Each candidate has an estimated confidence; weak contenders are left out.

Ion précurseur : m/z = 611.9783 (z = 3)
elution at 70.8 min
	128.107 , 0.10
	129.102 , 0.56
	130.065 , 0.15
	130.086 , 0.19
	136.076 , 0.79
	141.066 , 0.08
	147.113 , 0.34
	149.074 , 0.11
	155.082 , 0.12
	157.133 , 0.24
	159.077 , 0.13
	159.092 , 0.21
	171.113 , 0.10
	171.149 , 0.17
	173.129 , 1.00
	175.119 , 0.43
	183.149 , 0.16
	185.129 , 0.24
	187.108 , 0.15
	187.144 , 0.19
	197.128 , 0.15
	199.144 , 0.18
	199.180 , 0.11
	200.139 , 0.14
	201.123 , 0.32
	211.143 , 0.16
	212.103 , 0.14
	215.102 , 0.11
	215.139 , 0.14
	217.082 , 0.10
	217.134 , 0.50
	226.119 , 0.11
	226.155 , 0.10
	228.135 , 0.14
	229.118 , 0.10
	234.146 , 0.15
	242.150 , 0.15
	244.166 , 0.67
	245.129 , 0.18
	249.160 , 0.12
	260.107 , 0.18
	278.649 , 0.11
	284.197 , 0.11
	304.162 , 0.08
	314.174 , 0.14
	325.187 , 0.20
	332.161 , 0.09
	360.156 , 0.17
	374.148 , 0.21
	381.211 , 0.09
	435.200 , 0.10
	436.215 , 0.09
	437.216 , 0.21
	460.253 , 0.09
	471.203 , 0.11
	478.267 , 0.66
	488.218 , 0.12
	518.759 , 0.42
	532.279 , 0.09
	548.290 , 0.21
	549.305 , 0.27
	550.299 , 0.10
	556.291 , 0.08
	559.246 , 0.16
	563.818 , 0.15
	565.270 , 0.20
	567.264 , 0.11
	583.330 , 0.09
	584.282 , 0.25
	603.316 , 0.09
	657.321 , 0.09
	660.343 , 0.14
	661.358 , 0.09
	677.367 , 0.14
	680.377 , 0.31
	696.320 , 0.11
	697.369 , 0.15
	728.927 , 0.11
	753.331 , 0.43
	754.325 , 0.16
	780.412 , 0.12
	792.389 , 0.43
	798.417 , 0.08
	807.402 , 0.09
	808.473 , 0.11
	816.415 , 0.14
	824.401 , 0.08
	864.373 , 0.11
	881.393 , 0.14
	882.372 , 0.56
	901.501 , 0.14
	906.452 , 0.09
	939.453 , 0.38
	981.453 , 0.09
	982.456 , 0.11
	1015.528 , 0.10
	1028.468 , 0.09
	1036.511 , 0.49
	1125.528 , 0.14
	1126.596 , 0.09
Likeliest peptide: MQNPLLTPFDQAPFSK - almost certain, 99%
PTMs: none | Precursor neutral mass: 1832.913 Da | Order taken from the database: M1-Q2
Peak assignments: y1 = 147.113, y2 = 234.146, y3 = 381.211, y4 = 478.267, y5 = 549.305, y6 = 677.367, y7 = 792.389, y8 = 939.453, y9 = 1036.511, y9²⁺ = 518.759, b2 = 260.107, b3 = 374.148, b4 = 471.203, b5 = 584.282, b6 = 697.369, b7 = 798.417, y1-H2O = 129.102, y1-NH3 = 130.086, y4-H2O = 460.253, y5-NH3 = 532.279, y6-NH3 = 660.343, b5-NH3 = 567.264, b7-H2O = 780.412, a5 = 556.291, internal NPL = 325.187, internal PFS = 332.161, internal PFD = 360.156, internal PFDQ = 488.218

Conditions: This sample is of Maribacter sp. MAR_2009_72 origin. Recorded for this sample: strain: MAR_2009_72 (DSM 29384); material: cells; medium: HaHa_100V with 0.3 g/L casamino acids; treatment: galactose; dose: 2 g/L; time: harvest at OD600 0.25. Proteins were digested with trypsin. Recorded with HCD fragmentation (instrument: Q Exactive HF).